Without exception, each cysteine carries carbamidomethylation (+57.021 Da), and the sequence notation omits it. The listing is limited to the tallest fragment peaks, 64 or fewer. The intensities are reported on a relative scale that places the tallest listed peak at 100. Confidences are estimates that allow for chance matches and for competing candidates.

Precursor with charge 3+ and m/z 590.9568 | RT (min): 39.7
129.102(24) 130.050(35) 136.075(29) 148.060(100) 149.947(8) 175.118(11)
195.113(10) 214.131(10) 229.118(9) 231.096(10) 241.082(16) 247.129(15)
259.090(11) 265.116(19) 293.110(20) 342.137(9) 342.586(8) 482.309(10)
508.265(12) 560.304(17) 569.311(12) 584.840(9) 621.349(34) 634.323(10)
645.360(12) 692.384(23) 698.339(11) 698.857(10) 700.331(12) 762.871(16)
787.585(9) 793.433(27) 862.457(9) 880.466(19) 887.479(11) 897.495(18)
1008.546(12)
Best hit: GRFFLATSKEEEEVE (99%)
Calculated mass: 1769.8472 Da; Error: +0.8 ppm; Matched intensity: 63%; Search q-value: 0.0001; Taxon: Aspergillus brasiliensis; Measured neutral mass: 1769.849 Da; Order not fixed by the main ion series: G1-R2
Fragment annotation:
148.06 y1
130.05 y1-H2O
621.35 b5
793.43 b7
692.38 b6
880.47 b8
560.30 b10-H2O²⁺
241.08 internal-EE-H2O
762.87 b13²⁺
247.13 y2
1008.55 b9
508.27 b4
569.31 b10²⁺
259.09 internal-EE
698.34 b12²⁺
231.10 internal-EE-CO
214.13 b2
229.12 y2-H2O
862.46 b8-H2O

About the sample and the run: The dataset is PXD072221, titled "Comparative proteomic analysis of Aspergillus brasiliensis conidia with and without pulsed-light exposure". Sample origin: Aspergillus brasiliensis CBS 101740. Sample details: strain: CBS 101740; material: conidia; treatment: untreated control; dose: 0 J/cm2. Protease: trypsin. Mass spectrometer used: Q Exactive HF.